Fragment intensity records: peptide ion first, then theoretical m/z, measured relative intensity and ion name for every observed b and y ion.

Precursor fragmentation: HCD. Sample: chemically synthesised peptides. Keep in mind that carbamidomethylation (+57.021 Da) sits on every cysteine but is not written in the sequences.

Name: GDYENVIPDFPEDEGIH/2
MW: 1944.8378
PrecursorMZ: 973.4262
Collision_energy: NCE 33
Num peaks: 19
156.077 25 y1
173.056 1 b2
269.161 4 y2
326.182 15 y3
336.119 11 b3
455.225 20 y4
465.162 9 b4
570.252 15 y5
578.251 4 y10++
579.205 12 b5
678.273 35 b6
699.294 3 y6
791.357 8 b7
796.347 46 y7
943.416 36 y8
1058.443 7 y9
1155.495 100 y10
1268.579 16 y11
1367.648 1 y12

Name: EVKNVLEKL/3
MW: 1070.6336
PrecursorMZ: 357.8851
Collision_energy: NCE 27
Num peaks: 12
132.102 30 y1
229.118 13 b2
251.665 6 y4++
260.197 100 y2
342.208 33 b6++
357.213 54 b3
358.221 52 y6++
389.239 62 y3
471.256 10 b4
502.324 42 y4
570.325 12 b5
601.392 77 y5

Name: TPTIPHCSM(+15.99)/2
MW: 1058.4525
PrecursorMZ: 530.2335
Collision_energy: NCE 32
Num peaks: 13
166.053 6 y1
199.108 31 b2
253.085 8 y2
300.155 9 b3
404.195 3 b7++
413.116 18 y3
413.239 5 b4
447.711 11 b8++
479.710 46 y8++
550.175 10 y4
647.228 100 y5
760.312 13 y6
861.359 23 y7

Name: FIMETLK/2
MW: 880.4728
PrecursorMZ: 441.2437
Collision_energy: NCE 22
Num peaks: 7
147.113 1 y1
261.160 22 b2
361.245 2 y3
367.709 2 y6++
490.287 5 y4
621.328 100 y5
734.412 12 y6